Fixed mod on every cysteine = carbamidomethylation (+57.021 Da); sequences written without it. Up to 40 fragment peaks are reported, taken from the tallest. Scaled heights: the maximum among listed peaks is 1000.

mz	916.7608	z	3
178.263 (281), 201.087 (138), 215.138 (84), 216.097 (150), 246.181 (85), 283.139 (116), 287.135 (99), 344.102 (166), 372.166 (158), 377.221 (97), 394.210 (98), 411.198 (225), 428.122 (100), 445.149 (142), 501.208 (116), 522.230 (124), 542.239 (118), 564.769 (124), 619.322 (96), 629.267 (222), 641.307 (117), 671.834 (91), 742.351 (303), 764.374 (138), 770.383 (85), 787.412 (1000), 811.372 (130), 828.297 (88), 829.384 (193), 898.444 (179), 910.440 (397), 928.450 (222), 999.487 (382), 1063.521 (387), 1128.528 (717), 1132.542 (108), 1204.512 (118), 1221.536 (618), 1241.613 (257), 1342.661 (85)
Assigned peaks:
- 246.18: y2
- 1221.54: y10
- 372.17: b3
- 501.21: b4
- 629.27: b5
- 742.35: b6
- 829.38: b7
- 928.45: b8
- 999.49: b9
- 1128.53: b10
- 564.77: b10²⁺
- 1241.61: b11
- 1342.66: b12
- 671.83: b12²⁺
- 764.37: b14²⁺
- 1204.51: y10-NH3
- 811.37: b7-H2O
- 910.44: b8-H2O
- 201.09: internal AE
- 215.14: internal IT
- 216.10: internal TN
- 283.14: internal PAN
- 287.14: internal TNA
- 411.20: internal PANQ
Likeliest peptide: AYHEQLSVAEITNACFE[-18.0106]PANQM[+15.9949]VK
Assignment confidence: likely, 70%
Could also be: AYHEQLSVAEITNACFE[-18.0106]P[+15.9949]ANQMVK (long shot, 15%); something unlisted (long shot, 15%)
Measured neutral mass: 2747.261 Da

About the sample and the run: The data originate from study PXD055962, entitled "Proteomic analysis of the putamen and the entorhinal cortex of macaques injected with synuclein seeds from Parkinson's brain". The peptides come from proteins digested with trypsin. Acquisition details: instrument Orbitrap Fusion Lumos, fragmentation HCD.